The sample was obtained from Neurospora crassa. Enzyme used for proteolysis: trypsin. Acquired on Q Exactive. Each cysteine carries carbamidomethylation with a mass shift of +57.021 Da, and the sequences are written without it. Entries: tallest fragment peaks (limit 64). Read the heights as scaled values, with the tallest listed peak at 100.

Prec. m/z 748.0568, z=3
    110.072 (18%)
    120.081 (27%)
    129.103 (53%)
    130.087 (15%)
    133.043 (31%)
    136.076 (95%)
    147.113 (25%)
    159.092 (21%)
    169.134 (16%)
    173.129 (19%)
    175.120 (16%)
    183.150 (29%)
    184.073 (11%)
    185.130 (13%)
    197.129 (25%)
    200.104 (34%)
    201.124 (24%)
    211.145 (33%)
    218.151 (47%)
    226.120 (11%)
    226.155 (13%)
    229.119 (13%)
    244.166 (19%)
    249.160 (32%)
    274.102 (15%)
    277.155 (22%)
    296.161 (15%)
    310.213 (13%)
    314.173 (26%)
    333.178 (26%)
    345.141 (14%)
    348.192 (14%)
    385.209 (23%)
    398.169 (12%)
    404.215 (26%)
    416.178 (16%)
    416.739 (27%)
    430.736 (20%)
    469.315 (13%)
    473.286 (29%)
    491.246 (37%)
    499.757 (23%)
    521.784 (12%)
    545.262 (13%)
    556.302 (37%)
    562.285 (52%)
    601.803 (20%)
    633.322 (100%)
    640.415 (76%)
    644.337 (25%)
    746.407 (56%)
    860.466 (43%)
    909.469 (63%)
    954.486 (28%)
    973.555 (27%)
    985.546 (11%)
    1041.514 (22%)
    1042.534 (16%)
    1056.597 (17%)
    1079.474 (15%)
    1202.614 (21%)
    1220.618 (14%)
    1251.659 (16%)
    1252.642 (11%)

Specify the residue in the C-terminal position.
That is lysine (K).

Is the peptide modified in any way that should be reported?
No, nothing to report.

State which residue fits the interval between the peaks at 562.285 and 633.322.
The step is 71.037; alanine (A) has residue mass 71.037 and matches it.

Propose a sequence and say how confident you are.
IPVLGHADGLCSIYLAASADAK (confidence 0.99)

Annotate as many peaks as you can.
H immonium: 110.072
y1-H2O: 129.103
y1-NH3: 130.087
C(cam) immonium: 133.043
Y immonium: 136.076
y1: 147.113
PV-CO internal: 169.134
a2: 183.150
LA internal: 185.130
PV internal: 197.129
y2-NH3: 201.124
b2: 211.145
y2: 218.151
IY-CO internal: 249.160
SAD internal: 274.102
IY internal: 277.155
b3: 310.213
y3: 333.178
ASAD internal: 345.141
YLA internal: 348.192
y4: 404.215
b9++: 430.736
y5: 491.246
y6-NH3: 545.262
y6: 562.285
b12-H2O++: 601.803
y7: 633.322
y8: 746.407
b9: 860.466
y9: 909.469
b10: 973.555
b12: 1220.618

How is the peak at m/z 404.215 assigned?
Ion y4 is the peak at m/z 404.215: the last 4 residues (ADAK), charge 1+.

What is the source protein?
glutamate-5-semialdehyde dehydrogenase (pro-3, Q1K6U2), residues 224 to 245.

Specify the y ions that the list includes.
y1, y2, y3, y4, y5, y6, y7, y8 and y9.

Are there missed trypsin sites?
No missed cleavages.